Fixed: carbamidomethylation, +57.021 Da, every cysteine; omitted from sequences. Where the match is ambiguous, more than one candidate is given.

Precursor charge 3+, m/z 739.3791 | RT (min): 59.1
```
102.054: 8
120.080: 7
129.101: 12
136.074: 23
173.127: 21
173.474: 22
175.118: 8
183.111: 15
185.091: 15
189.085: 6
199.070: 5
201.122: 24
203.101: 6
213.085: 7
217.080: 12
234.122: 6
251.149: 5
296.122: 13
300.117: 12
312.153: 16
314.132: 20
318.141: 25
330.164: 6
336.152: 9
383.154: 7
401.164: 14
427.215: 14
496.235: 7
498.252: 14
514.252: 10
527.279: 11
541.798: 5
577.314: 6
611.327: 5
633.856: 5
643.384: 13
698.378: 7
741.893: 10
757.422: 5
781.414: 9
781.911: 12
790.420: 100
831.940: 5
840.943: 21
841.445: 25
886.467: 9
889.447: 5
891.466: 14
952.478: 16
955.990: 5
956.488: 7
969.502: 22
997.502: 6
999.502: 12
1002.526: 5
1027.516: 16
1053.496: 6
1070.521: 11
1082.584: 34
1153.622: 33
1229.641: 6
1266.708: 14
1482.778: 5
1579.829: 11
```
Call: ALNSNHPSEILIHNVNCRK
Probability: 0.90
Modified residues: only the fixed ones; Formula: C93H154N32O29S; Bond coverage: 5 of 18; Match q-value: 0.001; Protein: Reverse transcriptase domain-containing protein (H4Q32_029349, A0ABQ8MVY4); Location: 505-523; Observed mass: 2215.115 Da; Order not fixed by the main ion series: A1-H6, L11-K19
Assigned peaks:
```
102.054: 8 <imm E>
120.080: 7 <?>
129.101: 12 <y1-H2O>
136.074: 23 <?>
173.127: 21 <?>
173.474: 22 <?>
175.118: 8 <?>
183.111: 15 <?>
185.091: 15 <?>
189.085: 6 <?>
199.070: 5 <?>
201.122: 24 <?>
203.101: 6 <?>
213.085: 7 <?>
217.080: 12 <?>
234.122: 6 <?>
251.149: 5 <?>
296.122: 13 <internal PSE-H2O>
300.117: 12 <?>
312.153: 16 <?>
314.132: 20 <internal PSE>
318.141: 25 <?>
330.164: 6 <y5-NH3++>
336.152: 9 <?>
383.154: 7 <?>
401.164: 14 <?>
427.215: 14 <internal PSEI>
496.235: 7 <?>
498.252: 14 <?>
514.252: 10 <?>
527.279: 11 <?>
541.798: 5 <?>
577.314: 6 <y9++>
611.327: 5 <?>
633.856: 5 <y10++>
643.384: 13 <?>
698.378: 7 <y11++>
741.893: 10 <y12++>
757.422: 5 <?>
781.414: 9 <y13-H2O++>
781.911: 12 <y13-NH3++>
790.420: 100 <y13++>
831.940: 5 <?>
840.943: 21 <?>
841.445: 25 <?>
886.467: 9 <?>
889.447: 5 <?>
891.466: 14 <?>
952.478: 16 <?>
955.990: 5 <?>
956.488: 7 <?>
969.502: 22 <?>
997.502: 6 <?>
999.502: 12 <?>
1002.526: 5 <?>
1027.516: 16 <?>
1053.496: 6 <?>
1070.521: 11 <?>
1082.584: 34 <?>
1153.622: 33 <y9>
1229.641: 6 <?>
1266.708: 14 <y10>
1482.778: 5 <y12>
1579.829: 11 <y13>
```

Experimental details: Sample origin: Labeo rohita. The sample: material: intestine tissue; treatment: vehicle (PBS injection); time: 48 hours post infection. Cleaved with trypsin. Spectra were acquired by HCD fragmentation; the instrument was Orbitrap Fusion.